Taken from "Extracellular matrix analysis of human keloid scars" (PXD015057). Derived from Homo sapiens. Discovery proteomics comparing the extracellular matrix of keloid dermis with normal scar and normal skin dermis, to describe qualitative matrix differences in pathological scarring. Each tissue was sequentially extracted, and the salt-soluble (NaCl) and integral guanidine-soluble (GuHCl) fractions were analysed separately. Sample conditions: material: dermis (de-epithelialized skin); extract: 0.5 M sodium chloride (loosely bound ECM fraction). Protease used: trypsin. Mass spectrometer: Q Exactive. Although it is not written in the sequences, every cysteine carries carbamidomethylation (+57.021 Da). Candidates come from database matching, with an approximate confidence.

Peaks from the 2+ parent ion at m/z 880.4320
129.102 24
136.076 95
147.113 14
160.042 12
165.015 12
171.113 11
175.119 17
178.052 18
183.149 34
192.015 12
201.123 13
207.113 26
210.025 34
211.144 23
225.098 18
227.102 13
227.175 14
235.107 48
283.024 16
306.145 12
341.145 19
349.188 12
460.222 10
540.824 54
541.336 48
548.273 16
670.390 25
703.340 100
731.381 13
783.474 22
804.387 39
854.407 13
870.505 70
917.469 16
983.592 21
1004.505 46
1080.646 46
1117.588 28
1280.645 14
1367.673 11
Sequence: YAASSYLSLTPEQW[Oxidation]K - probable
Modifications: oxidation on W14 | Explained intensity: 48% | Measured neutral mass: 1758.849 Da | Residues whose order the peaks leave open: Y1-A2, P11-Q13
Annotation: 147.113 y1 | 349.188 y2 | 703.340 y5 | 804.387 y6 | 917.469 y7 | 1004.505 y8 | 1117.588 y9 | 1280.645 y10 | 1367.673 y11 | 235.107 b2 | 306.145 b3 | 129.102 y1-H2O | 460.222 y3-NH3 | 207.113 a2 | 201.123 LS internal | 227.102 PE internal | 136.076 imm(Y)